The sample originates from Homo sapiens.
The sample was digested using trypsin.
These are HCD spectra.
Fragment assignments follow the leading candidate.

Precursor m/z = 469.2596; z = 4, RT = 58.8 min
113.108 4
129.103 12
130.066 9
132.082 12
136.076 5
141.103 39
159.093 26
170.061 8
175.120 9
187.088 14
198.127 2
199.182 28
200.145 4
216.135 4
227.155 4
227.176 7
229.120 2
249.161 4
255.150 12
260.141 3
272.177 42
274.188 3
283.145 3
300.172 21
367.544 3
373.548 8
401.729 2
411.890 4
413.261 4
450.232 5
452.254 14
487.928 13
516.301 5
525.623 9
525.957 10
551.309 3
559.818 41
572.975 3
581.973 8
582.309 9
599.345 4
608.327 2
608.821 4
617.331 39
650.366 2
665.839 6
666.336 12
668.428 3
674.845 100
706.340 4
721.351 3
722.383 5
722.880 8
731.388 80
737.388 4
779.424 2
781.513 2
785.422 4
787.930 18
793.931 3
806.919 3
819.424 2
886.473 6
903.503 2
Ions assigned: 159.093 (immonium W), 175.120 (y1), 199.182 (int. LL-CO), 216.135 (int. SK), 227.176 (int. LL), 229.120 (int. LD), 272.177 (a2), 274.188 (y2), 300.172 (b2), 373.548 (y8³⁺), 401.729 (y5²⁺), 411.890 (y9³⁺), 413.261 (b3), 450.232 (y10³⁺), 452.254 (y6²⁺), 487.928 (y11³⁺), 516.301 (y7²⁺), 525.623 (y12³⁺), 525.957 (y12³⁺ 13C), 551.309 (y8-NH3²⁺), 559.818 (y8²⁺), 599.345 (y4-NH3), 608.327 (y9-H2O²⁺), 608.821 (y9-NH3²⁺), 617.331 (y9²⁺), 665.839 (y10-H2O²⁺), 666.336 (y10-NH3²⁺), 674.845 (y10²⁺), 722.383 (y11-H2O²⁺), 722.880 (y11-H2O²⁺ 13C), 731.388 (y11²⁺), 779.424 (y12-NH3²⁺), 785.422 (y5-NH3), 787.930 (y12²⁺), 886.473 (y6-NH3), 903.503 (y6)
Proposed sequence: LWLLDDSKTWWRVR 0.98
Modifications: none
Formula: C89H132N24O21
Precursor mass error: +5.0 ppm
Intensity explained: 75%
Bonds covered: 10 of 13